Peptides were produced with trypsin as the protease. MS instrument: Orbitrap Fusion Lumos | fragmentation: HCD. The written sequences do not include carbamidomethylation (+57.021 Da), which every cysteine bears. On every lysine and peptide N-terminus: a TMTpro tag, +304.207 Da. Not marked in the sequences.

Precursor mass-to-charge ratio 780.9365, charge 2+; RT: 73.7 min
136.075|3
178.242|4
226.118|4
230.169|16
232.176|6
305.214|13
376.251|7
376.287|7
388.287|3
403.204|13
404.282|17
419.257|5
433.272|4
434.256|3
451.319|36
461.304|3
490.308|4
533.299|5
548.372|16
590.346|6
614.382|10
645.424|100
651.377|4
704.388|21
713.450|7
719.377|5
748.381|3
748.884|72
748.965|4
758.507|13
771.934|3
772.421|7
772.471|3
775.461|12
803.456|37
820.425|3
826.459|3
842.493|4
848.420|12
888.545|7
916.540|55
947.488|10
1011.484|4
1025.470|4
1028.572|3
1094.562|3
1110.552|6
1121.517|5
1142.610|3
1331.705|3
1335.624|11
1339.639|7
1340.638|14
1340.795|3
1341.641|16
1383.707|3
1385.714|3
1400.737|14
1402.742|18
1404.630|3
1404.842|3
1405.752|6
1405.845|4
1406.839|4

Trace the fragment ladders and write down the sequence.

The precursor has m/z 780.9365 and charge 2+, which gives a neutral mass of 1559.858 Da.

y ladder, starting at 19.018 for water plus a proton, read from the C-terminus:
y1 451.319: +432.301 = K(+304.21)
y2 614.382: +163.063 = Y
y3 713.450: +99.068 = V
y4 842.493: +129.043 = E
y5 1028.572: +186.079 = W
y6 1142.610: +114.038 = N
Final y -> MH+: 418.26 = N with the terminal +304.21

b ladder from the N-terminus, baseline proton = 1.007:
b1 419.257: +418.250 = N with the terminal +304.21
b2 533.299: +114.042 = N
b3 719.377: +186.078 = W
b4 848.420: +129.043 = E
b5 947.488: +99.068 = V
b6 1110.552: +163.064 = Y
MH+ minus water minus the last b ion: 432.30 = K(+304.21)

The match is NNWEVYK (calculated mass 1559.859 Da).

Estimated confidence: 99%
Annotated peaks: 451.32 y1, 305.21 whole tag, 848.42 b4, 947.49 b5, 614.38 y2, 713.45 y3, 772.42 precursor-NH3++, 1110.55 b6, 719.38 b3, 419.26 b1, 533.30 b2, 842.49 y4, 1028.57 y5, 1142.61 y6, 136.08 immonium Y, 771.93 precursor-H2O++, 820.43 a4